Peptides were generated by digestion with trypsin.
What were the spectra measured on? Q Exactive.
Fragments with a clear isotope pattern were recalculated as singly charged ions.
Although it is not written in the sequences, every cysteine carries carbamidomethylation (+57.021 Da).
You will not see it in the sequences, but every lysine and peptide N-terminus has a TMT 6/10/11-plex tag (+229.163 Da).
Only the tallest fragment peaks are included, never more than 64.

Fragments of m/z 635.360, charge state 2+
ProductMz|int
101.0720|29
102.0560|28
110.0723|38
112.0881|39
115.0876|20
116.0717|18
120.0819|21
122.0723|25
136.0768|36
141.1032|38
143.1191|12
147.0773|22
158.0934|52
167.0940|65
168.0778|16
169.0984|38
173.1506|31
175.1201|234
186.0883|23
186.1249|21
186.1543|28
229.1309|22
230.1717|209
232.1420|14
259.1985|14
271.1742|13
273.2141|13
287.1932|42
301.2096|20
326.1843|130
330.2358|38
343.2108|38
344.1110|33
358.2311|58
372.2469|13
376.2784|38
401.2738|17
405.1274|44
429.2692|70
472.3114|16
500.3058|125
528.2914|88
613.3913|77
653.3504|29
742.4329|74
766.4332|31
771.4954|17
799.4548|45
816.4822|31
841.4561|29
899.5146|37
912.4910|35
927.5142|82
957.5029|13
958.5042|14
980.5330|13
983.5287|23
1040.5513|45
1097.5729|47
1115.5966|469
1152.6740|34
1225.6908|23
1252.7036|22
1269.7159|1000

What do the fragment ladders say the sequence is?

At charge 2+, a precursor m/z of 635.360 gives a neutral mass of 1268.705 Da.

Reading from the C-terminal end, the y series starts at water plus a proton (19.018):
y1 175.1201: +156.1023 = R
y3 343.2108: +168.0907 = a mass that would fit A + P
y5 528.2914: +185.0806 = a mass that would fit A + N, or G + Q
y ion 841.4561: +313.1647 = an unread stretch
y ion 912.4910: +71.0349 = A
y ion 983.5287: +71.0377 = A
Interval from the last y ion to the full peptide (MH+): 286.18 = G with the terminal +229.16

Here is the b series, read from the N-terminus and starting from a proton (1.007):
b1 287.1932: +286.1859 = G with the terminal +229.16
b2 358.2311: +71.0379 = A
b3 429.2692: +71.0381 = A
b4 500.3058: +71.0366 = A
b5 613.3913: +113.0855 = L/I
b6 742.4329: +129.0416 = E
b7 799.4548: +57.0219 = G
b8 927.5142: +128.0594 = Q
From: last b ion; to: whole peptide (MH+ - H2O); difference: 324.19 = an unread stretch

The steps fix GAAALEGQ[168.0907 Da]R, where a mass stands for residues that they leave open. Any L could be I.

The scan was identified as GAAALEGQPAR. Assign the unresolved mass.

PA accounts for the 168.0907 gap (calc. 168.090).
Peptide mass: 1268.704 Da (calculated).

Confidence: firm
Fragment annotation: 101.0720 Imm-Q, 102.0560 Imm-E, 112.0881 Imm-R-NH3, 158.0934 y1-NH3, 175.1201 y1, 229.1309 y2-NH3, 230.1717 tag ion, 259.1985 a1, 287.1932 b1, 326.1843 y3-NH3, 330.2358 a2, 343.2108 y3, 358.2311 b2, 401.2738 a3, 429.2692 b3, 472.3114 a4, 500.3058 b4, 528.2914 y5, 613.3913 b5, 742.4329 b6, 799.4548 b7, 841.4561 y8, 899.5146 a8, 912.4910 y9, 927.5142 b8, 983.5287 y10, 1269.7159 precursor